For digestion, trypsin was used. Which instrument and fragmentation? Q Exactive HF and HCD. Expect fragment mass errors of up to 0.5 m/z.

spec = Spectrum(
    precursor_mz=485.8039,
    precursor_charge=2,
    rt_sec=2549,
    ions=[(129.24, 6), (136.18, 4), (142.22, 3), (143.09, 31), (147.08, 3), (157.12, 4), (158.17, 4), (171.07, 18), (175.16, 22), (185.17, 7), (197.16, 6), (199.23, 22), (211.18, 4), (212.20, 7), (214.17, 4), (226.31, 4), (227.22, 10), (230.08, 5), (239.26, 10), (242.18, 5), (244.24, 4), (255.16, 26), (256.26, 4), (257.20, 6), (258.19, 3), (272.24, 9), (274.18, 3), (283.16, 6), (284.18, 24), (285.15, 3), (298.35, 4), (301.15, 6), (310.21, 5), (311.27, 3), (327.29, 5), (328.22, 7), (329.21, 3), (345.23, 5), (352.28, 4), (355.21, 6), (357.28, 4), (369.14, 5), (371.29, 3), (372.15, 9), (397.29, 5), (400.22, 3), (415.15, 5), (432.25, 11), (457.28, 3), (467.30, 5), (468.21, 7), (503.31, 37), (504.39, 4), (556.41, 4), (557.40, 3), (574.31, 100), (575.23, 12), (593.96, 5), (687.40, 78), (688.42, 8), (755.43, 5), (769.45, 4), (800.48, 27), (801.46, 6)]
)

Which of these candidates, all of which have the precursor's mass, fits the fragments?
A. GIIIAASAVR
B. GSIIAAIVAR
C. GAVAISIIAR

GIIIAASAVR (A).

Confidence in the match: 0.99
Peak assignments: 143.09 [a2], 157.12 [y1-H2O], 158.17 [y1-NH3], 171.07 [b2], 175.16 [y1], 257.20 [y2-NH3], 274.18 [y2], 284.18 [b3], 327.29 [y3-H2O], 328.22 [y3-NH3], 345.23 [y3], 397.29 [b4], 432.25 [y4], 468.21 [b5], 503.31 [y5], 504.39 [y5 iso1], 574.31 [y6], 575.23 [y6 iso1], 687.40 [y7], 688.42 [y7 iso1], 800.48 [y8], 801.46 [y8 iso1]